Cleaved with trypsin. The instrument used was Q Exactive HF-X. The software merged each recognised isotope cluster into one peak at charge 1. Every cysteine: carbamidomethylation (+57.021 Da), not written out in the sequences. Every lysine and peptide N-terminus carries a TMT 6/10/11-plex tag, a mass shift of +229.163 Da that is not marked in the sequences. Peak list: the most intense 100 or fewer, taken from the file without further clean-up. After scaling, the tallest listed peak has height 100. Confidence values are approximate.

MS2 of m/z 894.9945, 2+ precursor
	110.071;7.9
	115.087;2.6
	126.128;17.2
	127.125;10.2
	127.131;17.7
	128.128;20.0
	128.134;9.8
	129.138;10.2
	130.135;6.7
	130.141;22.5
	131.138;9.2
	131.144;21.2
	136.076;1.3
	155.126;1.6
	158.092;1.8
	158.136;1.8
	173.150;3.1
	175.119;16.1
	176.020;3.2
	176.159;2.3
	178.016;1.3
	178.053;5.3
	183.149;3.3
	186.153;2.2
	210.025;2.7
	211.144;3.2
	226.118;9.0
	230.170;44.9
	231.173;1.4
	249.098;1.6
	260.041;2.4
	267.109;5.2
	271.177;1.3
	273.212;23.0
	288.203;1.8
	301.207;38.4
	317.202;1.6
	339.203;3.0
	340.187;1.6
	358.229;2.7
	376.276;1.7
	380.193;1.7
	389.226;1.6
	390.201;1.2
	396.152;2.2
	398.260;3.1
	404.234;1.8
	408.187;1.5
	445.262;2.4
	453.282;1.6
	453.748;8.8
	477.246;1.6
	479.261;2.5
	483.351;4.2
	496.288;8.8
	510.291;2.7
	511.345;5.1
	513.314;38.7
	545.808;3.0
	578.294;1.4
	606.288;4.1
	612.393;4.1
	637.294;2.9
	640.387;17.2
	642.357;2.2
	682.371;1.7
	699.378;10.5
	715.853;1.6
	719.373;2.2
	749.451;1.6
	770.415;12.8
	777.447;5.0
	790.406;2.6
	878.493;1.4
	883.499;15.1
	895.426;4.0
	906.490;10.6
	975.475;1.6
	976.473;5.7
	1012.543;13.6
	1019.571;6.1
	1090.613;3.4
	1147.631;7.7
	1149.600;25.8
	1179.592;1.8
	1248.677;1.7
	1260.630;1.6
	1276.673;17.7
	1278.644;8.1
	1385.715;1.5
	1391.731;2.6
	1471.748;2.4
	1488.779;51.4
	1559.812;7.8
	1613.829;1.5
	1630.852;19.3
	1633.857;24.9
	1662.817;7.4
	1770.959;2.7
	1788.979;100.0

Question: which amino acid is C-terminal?
R = arginine.

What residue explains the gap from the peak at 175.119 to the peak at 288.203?
The two peaks differ by 113.084; this matches leucine or isoleucine (L/I), residue mass 113.084.

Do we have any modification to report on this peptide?
The answer is no.

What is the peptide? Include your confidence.
APLEHELAGEPQLR, 0.99

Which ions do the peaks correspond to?
110.071 Imm-H | 126.128 reporter ion | 127.125 reporter ion | 127.131 reporter ion | 128.128 reporter ion | 128.134 reporter ion | 129.138 reporter ion | 130.135 reporter ion | 130.141 reporter ion | 131.138 reporter ion | 131.144 reporter ion | 158.092 y1-NH3 | 175.119 y1 | 183.149 internal PL-CO | 211.144 internal PL | 226.118 internal PQ | 230.170 tag ion | 231.173 tag ion iso1 | 249.098 internal EH-H2O | 267.109 internal EH | 271.177 y2-NH3 | 273.212 a1 | 288.203 y2 | 301.207 b1 | 339.203 internal PQL | 340.187 internal PLE | 380.193 internal LEH | 396.152 internal EHE | 398.260 b2 | 477.246 internal PLEH | 483.351 a3 | 496.288 y4-NH3 | 510.291 b7++ | 511.345 b3 | 513.314 y4 | 545.808 b8++ | 606.288 internal PLEHE | 612.393 a4 | 640.387 b4 | 642.357 y5 | 699.378 y6 | 719.373 internal PLEHEL | 749.451 a5 | 770.415 y7 | 777.447 b5 | 878.493 a6 | 883.499 y8 | 906.490 b6 | 1012.543 y9 | 1019.571 b7 | 1090.613 b8 | 1147.631 b9 | 1149.600 y10 | 1248.677 a10 | 1260.630 y11-H2O | 1276.673 b10 | 1278.644 y11 | 1391.731 y12 | 1471.748 y13-NH3 | 1488.779 y13 | 1788.979 prec

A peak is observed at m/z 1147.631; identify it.
Peak at m/z 1147.631, assigned b9: the first 9 residues (APLEHELAG), charge 1+.

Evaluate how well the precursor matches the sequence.
Using the theoretical m/z of 894.9939, one obtains an error of +0.6 ppm.

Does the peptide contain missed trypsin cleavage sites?
No.